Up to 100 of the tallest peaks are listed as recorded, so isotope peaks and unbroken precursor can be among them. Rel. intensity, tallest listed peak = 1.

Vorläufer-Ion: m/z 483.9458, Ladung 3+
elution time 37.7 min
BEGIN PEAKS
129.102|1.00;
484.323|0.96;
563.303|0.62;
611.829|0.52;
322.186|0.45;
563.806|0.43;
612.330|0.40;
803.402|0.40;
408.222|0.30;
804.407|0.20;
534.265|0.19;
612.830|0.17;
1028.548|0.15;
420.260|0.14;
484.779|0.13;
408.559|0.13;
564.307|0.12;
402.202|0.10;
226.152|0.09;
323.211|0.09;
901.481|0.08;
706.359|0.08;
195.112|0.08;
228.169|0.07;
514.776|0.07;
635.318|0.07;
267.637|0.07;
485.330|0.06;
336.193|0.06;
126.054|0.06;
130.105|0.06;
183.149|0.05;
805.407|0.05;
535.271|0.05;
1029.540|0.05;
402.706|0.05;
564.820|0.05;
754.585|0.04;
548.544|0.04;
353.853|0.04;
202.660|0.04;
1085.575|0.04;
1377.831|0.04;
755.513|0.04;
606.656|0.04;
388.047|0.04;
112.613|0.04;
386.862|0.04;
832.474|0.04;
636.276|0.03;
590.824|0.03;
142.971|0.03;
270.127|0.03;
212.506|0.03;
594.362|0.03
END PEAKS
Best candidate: KVPPPKPATPDFR
Confidence: 0.99
Intensity explained: 61%
Protein match: Myosin light chain kinase, smooth muscle (MYLK, Q15746)
Residues: 970-982
Taxon: Homo sapiens
Observed mass: 1448.816 Da
Order taken from the database: K1-V2, P5-K6, P10-D11, F12-R13
Peak assignments: y2 = 322.186 | y4 = 534.265 | y4(2+) = 267.637 | y5 = 635.318 | y6 = 706.359 | y7 = 803.402 | y7(2+) = 402.202 | y9 = 1028.548 | y9(2+) = 514.776 | y10(2+) = 563.303 | y11(2+) = 611.829 | y11(3+) = 408.222 | b2 = 228.169 | b11(2+) = 564.820 | internal PP = 195.112 | internal PK = 226.152 | internal PPPK = 420.260 | y7(2+) iso1 = 402.706 | y11(3+) iso1 = 408.559 | y4 iso1 = 535.271 | y10(2+) iso1 = 563.806 | y10(2+) iso2 = 564.307 | y11(2+) iso1 = 612.330 | y11(2+) iso2 = 612.830 | y7 iso1 = 804.407 | y7 iso2 = 805.407

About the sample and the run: The sample was sourced from Homo sapiens. How were the ions fragmented? By HCD.